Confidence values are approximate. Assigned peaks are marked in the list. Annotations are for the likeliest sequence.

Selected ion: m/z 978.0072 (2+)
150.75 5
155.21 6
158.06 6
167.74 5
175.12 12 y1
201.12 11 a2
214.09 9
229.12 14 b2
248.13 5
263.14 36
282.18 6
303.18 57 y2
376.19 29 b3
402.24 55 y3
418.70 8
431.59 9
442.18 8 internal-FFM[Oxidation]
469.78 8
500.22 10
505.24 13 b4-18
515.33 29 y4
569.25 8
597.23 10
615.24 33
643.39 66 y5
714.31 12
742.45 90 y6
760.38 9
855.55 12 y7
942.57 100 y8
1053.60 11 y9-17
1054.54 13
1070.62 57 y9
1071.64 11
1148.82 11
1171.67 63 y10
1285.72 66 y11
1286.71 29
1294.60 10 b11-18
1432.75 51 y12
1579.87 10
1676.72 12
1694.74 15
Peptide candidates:
* EVFFM[Oxidation]NTQSIVQLVQR (confidence 0.99)
Mods: oxidation on M5
Elemental formula: C87H139N23O26S
Calculated monoisotopic mass: 1953.9982 Da
Mass error: +0.8 ppm
Share of listed intensity explained: 73%
Backbone bonds with an ion: 14 of 15
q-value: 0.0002
From protein: Acetyl-CoA carboxylase 1 (ACACA, Q13085)
Position in protein: 959-974
Organism: Homo sapiens
Order taken from the database: E1-V2

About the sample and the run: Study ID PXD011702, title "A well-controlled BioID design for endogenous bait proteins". Source species: Homo sapiens. The study develops a BioID proximity-labelling design for endogenous p53 in which a T2A-BirA* module is knocked into the TP53 locus and a base editor converts T2A cleavage into a p53-BirA* fusion, giving isogenic control and bait populations. Endogenous-design samples are compared with forced overexpression of p53-BirA* and parental controls by label-free quantification after doxorubicin treatment, in biological triplicate. Experimental condition: strain: HCT116; material: cells; treatment: doxorubicin and biotin; dose: doxorubicin 1 µM; biotin 50 µM; time: 24 h; medium: McCoy's 5A with dialyzed FBS; extract: streptavidin enrichment of biotinylated proteins. Proteins were cut into peptides with trypsin. The measurements were made on Q Exactive. Multiply charged fragments may be listed at their singly charged m/z, since the data were charge-deconvoluted.